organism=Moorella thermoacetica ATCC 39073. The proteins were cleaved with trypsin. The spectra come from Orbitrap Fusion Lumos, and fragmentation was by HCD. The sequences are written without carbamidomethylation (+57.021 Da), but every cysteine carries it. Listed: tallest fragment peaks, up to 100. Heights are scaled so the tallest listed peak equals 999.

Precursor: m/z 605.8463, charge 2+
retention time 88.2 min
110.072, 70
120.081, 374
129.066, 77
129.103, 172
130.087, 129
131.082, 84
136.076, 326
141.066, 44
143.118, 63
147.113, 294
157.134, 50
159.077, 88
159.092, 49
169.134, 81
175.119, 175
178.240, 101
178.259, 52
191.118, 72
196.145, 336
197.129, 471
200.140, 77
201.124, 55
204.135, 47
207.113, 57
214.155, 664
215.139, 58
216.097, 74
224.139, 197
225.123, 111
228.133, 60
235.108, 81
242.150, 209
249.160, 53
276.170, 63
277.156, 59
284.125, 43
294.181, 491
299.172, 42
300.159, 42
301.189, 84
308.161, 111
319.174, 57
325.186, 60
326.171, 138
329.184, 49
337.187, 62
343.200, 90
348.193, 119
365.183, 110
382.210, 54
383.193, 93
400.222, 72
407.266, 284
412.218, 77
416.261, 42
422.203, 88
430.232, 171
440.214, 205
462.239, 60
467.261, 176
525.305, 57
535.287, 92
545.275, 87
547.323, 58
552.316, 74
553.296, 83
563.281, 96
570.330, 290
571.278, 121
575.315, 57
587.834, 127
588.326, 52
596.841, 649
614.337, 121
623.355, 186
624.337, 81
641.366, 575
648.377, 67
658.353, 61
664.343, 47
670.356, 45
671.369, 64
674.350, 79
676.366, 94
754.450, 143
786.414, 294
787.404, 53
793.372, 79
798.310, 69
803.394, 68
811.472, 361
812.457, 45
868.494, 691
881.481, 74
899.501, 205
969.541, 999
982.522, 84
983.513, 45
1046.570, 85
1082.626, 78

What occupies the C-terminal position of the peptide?
That is lysine (K).

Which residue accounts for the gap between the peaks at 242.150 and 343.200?
The observed gap, 101.050, agrees with the residue mass of threonine (T), 101.048.

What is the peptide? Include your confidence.
QLTGGIAYLFK
Confidence in the match: 0.99

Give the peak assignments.
- imm F, 120.081
- y1-H2O, 129.103
- y1-NH3, 130.087
- internal TG-CO, 131.082
- imm Y, 136.076
- internal TG-H2O, 141.066
- y1, 147.113
- internal TG, 159.077
- internal LT-H2O, 197.129
- internal AY-CO, 207.113
- a2, 214.155
- internal LT, 215.139
- internal TGG, 216.097
- b2-H2O, 224.139
- b2-NH3, 225.123
- internal GGI, 228.133
- internal AY, 235.108
- b2, 242.150
- y2-H2O, 276.170
- y2-NH3, 277.156
- y2, 294.181
- internal GGIA, 299.172
- b3-H2O, 325.186
- b3-NH3, 326.171
- internal LTGG, 329.184
- b3, 343.200
- internal IAY, 348.193
- b4-H2O, 382.210
- b4-NH3, 383.193
- b4, 400.222
- y3, 407.266
- b5-NH3, 440.214
- b6-H2O, 552.316
- b6-NH3, 553.296
- b6, 570.330
- precursor-H2O++, 596.841
- b7-H2O, 623.355
- b7-NH3, 624.337
- b7, 641.366
- y6, 754.450
- b8-H2O, 786.414
- b8-NH3, 787.404
- y7, 811.472
- y8, 868.494
- b9-H2O, 899.501
- y9, 969.541
- b10-H2O, 1046.570
- y10, 1082.626

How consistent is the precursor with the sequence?
Theory gives m/z 605.8452; the error is then +1.9 ppm.

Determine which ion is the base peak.
The peak at m/z 969.541 is the ion y9, which here means the last 9 residues (TGGIAYLFK), charge 1+.